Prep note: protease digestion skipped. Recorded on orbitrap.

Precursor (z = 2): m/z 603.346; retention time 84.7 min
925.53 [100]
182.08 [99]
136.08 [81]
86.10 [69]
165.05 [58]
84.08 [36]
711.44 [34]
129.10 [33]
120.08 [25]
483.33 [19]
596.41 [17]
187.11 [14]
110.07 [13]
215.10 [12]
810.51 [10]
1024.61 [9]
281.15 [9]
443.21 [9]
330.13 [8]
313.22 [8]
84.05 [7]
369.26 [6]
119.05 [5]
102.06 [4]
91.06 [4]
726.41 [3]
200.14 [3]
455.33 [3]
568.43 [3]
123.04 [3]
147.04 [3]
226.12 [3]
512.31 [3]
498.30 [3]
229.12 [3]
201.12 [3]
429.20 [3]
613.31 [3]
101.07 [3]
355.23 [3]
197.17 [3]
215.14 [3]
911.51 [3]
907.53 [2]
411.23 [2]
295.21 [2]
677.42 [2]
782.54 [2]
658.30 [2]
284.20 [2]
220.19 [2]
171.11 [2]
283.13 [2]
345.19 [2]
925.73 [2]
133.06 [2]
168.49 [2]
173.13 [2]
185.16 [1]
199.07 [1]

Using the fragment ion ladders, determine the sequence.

Given a precursor m/z of 603.346 and a charge of 2+, the neutral mass equals 1204.677 Da.

Reading from the N-terminal end, the b series starts at a proton (1.007):
b2 200.14: +199.13 = possibly A + K (order not shown)
b3 313.22: +113.08 = L/I
b5 483.33: +170.11 = possibly A + V, or G + L/I (order not shown)
b6 596.41: +113.08 = L/I
b7 711.44: +115.03 = D
b8 810.51: +99.07 = V
b9 925.53: +115.02 = D
b10 1024.61: +99.08 = V
Last b ion to whole peptide (MH+, less water): 163.06 = Y

These singly charged ions give only part of the sequence: <gap 199.13>L<gap 170.11>LDVDVY. L = Leu or Ile.

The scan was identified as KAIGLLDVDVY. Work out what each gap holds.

199.13: KA, 199.132 by calculation
170.11: GL, 170.106 by calculation
Its calculated mass is 1204.670 Da, and the precursor gives 1204.677.

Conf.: 0.99
Peak identities: 925.53: b9+, 182.08: y1+, 136.08: imm. Y, 86.10: imm. L/I, 84.08: imm. K-NH3, 711.44: b7+, 483.33: b5+, 596.41: b6+, 187.11: int DV-CO, 215.10: int DV, 810.51: b8+, 1024.61: b10+, 281.15: y2+, 443.21: int LDVD, 330.13: int DVD, 313.22: b3+, 200.14: b2+, 455.33: a5+, 229.12: int LD, 201.12: int LD-CO, 429.20: int DVDV, 355.23: int AIGL, 907.53: b9-H2O+, 295.21: b3-H2O+, 284.20: int IGL, 171.11: int IG